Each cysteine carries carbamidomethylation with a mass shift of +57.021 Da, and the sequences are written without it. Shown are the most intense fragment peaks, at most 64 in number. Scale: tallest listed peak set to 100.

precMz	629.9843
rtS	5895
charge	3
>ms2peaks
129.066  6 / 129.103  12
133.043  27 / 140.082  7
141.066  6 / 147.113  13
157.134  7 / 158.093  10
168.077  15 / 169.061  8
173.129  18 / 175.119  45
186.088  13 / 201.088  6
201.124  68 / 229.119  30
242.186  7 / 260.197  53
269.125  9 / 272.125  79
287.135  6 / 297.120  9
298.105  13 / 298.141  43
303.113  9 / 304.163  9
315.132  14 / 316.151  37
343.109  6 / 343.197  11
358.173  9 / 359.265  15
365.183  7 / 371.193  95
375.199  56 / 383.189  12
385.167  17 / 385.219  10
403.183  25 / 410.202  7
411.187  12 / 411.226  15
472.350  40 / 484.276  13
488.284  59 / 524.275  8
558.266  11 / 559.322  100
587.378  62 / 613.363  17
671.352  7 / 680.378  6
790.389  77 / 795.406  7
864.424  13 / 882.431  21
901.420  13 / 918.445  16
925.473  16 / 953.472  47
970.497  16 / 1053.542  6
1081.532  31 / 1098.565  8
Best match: QGELIRDSAQCAAIAER - 99%
Modified residues: only the fixed ones; Theoretical neutral mass: 1886.9269 Da; Matched intensity: 47%; Source protein: NudC domain-containing protein 1 (NUDCD1, Q96RS6); Position in protein: 366-382; Protein's organism: Homo sapiens; Order not shown by the fragments: Q1-G2, L4-A9, C11-A12
Fragment annotation: 559.322 (y5), 790.389 (y7), 488.284 (y4), 375.199 (y3), 953.472 (b9-NH3), 175.119 (y1), 1081.532 (b10-NH3), 133.043 (immonium C(cam)), 882.431 (b8-NH3), 970.497 (b9), 918.445 (y8), 168.077 (b2-H2O), 315.132 (b3), 186.088 (b2), 298.105 (b3-NH3), 901.420 (y8-NH3), 411.187 (b4-NH3), 385.219 (int. IRD), 158.093 (a2), 297.120 (b3-H2O), 358.173 (y3-NH3), 304.163 (y2), 303.113 (int. CAA), 524.275 (b5-NH3), 169.061 (b2-NH3), 1098.565 (b10), 410.202 (b4-H2O), 795.406 (b7-NH3), 201.088 (int. AE), 287.135 (a3), 680.378 (b6-NH3)

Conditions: Sample organism: Homo sapiens. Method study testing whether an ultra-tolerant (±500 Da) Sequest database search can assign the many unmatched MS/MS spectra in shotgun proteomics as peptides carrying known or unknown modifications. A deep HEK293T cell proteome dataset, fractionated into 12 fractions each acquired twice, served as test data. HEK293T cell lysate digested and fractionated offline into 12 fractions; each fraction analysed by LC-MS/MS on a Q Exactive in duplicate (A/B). Conditions of this sample: strain: HEK293T; material: cells; method: Q Exactive, data-dependent MS/MS. The sample was digested using trypsin. Fragmentation by HCD.